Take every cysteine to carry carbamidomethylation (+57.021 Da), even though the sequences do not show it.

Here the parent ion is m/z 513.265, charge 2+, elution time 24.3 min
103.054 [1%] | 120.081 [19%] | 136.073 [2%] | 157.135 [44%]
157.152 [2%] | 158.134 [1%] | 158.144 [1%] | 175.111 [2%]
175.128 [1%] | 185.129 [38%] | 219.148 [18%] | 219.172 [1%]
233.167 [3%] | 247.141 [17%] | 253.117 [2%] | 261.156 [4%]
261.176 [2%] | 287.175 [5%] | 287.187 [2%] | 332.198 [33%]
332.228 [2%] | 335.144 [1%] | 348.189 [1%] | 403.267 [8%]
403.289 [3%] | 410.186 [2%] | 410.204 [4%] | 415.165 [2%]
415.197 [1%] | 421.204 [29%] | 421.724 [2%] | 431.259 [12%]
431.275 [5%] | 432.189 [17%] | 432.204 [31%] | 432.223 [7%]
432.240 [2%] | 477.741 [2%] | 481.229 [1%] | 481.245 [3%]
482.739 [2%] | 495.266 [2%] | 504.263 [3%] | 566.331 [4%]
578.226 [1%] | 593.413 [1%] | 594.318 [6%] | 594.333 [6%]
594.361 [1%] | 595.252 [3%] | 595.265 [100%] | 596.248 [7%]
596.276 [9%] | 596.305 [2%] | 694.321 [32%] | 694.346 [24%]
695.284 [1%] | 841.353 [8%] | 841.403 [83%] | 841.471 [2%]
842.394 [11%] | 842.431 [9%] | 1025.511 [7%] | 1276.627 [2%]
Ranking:
1) AIFVYPCR | 0.99
Modified residues: only the fixed ones
Chemical formula: C48H72N12O11S
Calculated monoisotopic mass: 1024.5164 Da
Bonds covered: 6 of 7
Residues the ladder does not order: C7-R8
Peak identities:
mz,ion
335.144,y2 +CR
432.204,y3 +P
595.265,y4 +Y
694.346,y5 +V
841.403,y6 +F
421.204,y6 2+
477.741,y7 2+ +I
185.129,b2 +AI
332.198,b3 +F
431.259,b4 +V
594.333,b5 +Y
157.135,a2
566.331,a5
504.263,parent-H2O 2+
120.081,Imm-F
136.073,Imm-Y

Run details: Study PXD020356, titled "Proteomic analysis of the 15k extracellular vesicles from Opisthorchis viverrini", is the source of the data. The sample originates from Opisthorchis viverrini. The sample: material: extracellular vesicles pelleting at 15,000 g (microvesicles); extract: EV cargo (luminal) proteins. Cleaved with trypsin. For these measurements the instrument was TripleTOF 6600.